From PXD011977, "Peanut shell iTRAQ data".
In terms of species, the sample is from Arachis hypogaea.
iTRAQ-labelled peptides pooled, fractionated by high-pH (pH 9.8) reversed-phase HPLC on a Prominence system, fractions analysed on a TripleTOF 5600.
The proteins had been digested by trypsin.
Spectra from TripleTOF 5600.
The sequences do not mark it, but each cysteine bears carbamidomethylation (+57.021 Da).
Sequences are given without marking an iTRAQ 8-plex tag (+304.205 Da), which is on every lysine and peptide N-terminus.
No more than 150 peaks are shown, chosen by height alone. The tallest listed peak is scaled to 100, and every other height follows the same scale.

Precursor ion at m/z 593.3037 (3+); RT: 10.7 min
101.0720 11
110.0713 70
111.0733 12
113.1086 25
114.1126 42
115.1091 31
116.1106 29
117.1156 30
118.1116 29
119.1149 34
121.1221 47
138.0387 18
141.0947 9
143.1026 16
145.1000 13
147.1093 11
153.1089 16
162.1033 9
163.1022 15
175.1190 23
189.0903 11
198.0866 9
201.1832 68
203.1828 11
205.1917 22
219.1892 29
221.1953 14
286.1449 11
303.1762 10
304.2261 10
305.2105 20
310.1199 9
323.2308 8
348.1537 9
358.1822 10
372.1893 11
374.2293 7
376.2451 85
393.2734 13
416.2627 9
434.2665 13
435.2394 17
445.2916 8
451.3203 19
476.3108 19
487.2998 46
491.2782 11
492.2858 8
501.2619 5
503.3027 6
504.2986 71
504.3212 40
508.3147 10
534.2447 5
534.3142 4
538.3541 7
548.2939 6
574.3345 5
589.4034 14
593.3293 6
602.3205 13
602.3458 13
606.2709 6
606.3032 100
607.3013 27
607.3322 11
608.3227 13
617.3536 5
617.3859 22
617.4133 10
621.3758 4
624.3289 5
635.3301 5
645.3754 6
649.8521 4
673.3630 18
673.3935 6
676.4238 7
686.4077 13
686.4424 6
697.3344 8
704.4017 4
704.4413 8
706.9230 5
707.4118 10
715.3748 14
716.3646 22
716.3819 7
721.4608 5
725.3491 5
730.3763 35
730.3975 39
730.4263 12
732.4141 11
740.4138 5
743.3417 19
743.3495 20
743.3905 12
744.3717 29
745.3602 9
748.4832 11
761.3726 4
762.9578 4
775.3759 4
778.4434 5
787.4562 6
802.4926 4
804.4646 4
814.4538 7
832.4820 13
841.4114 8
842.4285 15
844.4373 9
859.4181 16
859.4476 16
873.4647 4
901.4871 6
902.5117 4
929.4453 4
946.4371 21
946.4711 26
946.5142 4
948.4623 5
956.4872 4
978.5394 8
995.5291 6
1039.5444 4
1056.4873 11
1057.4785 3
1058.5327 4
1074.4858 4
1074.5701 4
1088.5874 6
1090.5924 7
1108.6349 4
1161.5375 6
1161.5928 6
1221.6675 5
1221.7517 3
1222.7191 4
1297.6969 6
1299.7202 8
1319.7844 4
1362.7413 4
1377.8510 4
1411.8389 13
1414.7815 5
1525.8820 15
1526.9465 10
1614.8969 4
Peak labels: 175.1190 [y(1) +R], 303.1762 [y(2) +Q], 416.2627 [y(3) +L], 487.2998 [y(4) +A], 602.3205 [y(5) +D], 673.3630 [y(6) +A], 730.3763 [y(7) +G], 859.4181 [y(8) +E], 946.4711 [y(9) +S], 1161.5375 [y(11) +SQ], 376.2451 [b(1) +A], 504.2986 [b(2) +Q], 617.3859 [b(3) +L], 832.4820 [b(5) +SQ], 286.1449 [y(2)-NH3], 841.4114 [y(8)-H2O], 1056.4873 [y(10)-H2O], 686.4077 [b(4)-H2O], 814.4538 [b(5)-H2O], 901.4871 [b(6)-H2O], 476.3108 [a(2)], 589.4034 [a(3)], 305.2105 [intact tag], 113.1086 [reporter], 114.1126 [reporter], 115.1091 [reporter], 116.1106 [reporter], 117.1156 [reporter], 118.1116 [reporter], 119.1149 [reporter], 121.1221 [reporter]
Top hit: AQLSQSEGADALQR, confident
Elemental formula: C66[13C]7H124N23[15N]O27
Mass error: -21.4 ppm
Matched intensity: 36%
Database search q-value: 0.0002
Residues the ladder does not order: S4-Q5